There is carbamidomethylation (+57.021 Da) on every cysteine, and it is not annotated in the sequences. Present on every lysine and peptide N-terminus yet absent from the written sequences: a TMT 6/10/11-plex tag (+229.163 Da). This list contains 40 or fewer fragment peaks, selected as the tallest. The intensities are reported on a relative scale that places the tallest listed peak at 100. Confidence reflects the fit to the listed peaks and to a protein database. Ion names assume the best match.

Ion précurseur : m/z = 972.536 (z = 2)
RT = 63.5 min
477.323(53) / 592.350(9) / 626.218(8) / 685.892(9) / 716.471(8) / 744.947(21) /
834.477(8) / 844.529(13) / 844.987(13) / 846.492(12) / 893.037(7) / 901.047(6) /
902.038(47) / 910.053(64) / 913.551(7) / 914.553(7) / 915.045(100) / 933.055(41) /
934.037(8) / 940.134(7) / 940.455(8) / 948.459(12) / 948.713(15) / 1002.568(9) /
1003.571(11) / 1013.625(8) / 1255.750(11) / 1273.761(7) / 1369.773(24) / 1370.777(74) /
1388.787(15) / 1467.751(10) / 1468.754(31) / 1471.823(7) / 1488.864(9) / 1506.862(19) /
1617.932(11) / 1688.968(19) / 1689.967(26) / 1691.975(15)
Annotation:
477.323,y2
592.350,y3
716.471,b2
834.477,y5
844.529,b3
913.551,b4-H3PO4
914.553,b4-H3PO4 isotope
1002.568,y7-H3PO4
1003.571,y7-H3PO4 isotope
1369.773,b8-H3PO4
1467.751,b8
Sequence: EKQS[Phospho]VIEDTK
Confidence: 99%
Mods: phosphorylation on S4; Chemical formula: C73[13C]12H146N16[15N]3O29P; Monoisotopic mass: 1943.0585 Da; Protein: Zinc finger protein, putative (PF3D7_1440400, Q8IL66); Position in protein: 975-984; Measured neutral mass: 1943.057 Da; Order taken from the database: E1-K2, S4-V5, I6-E7, T9-K10

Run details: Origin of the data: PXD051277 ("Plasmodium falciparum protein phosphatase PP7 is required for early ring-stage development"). Sample species: Plasmodium falciparum 3D7. Sample details: strain: 3D7 DiCre PP7-HA:loxP; material: schizonts (saponin-lysed parasite pellet); medium: RPMI 1640 with Albumax II in human erythrocytes; extract: SMOAC phosphopeptide enrichment, basic reversed-phase fractionation; tmt channels: vehicle (DMSO) vs rapamycin-induced PP7 disruption, 5 each; fraction: fraction 4. The digest was prepared with trypsin. MS2 spectra: CID, acquired on Orbitrap Eclipse.